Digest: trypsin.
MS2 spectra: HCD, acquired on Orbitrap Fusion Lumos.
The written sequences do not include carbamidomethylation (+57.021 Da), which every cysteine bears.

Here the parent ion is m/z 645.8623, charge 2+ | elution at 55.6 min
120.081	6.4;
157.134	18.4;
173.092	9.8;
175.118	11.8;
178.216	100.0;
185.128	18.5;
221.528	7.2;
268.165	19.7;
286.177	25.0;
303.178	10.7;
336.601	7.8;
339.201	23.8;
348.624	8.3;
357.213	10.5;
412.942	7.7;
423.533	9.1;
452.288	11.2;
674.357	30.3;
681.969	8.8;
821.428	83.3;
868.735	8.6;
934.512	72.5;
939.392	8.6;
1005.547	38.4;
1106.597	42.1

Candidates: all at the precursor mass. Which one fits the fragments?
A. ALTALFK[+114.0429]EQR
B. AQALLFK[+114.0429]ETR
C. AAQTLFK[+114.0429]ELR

A
Matched ions (b and y): 10 for A, 1 for B and 1 for C.

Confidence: 0.99
Peak identities:
- 175.118: y1
- 303.178: y2
- 674.357: y4
- 821.428: y5
- 934.512: y6
- 1005.547: y7
- 1106.597: y8
- 185.128: b2
- 286.177: b3
- 357.213: b4
- 268.165: b3-H2O
- 339.201: b4-H2O
- 452.288: b5-H2O
- 157.134: a2
- 173.092: internal-TA
- 120.081: imm. F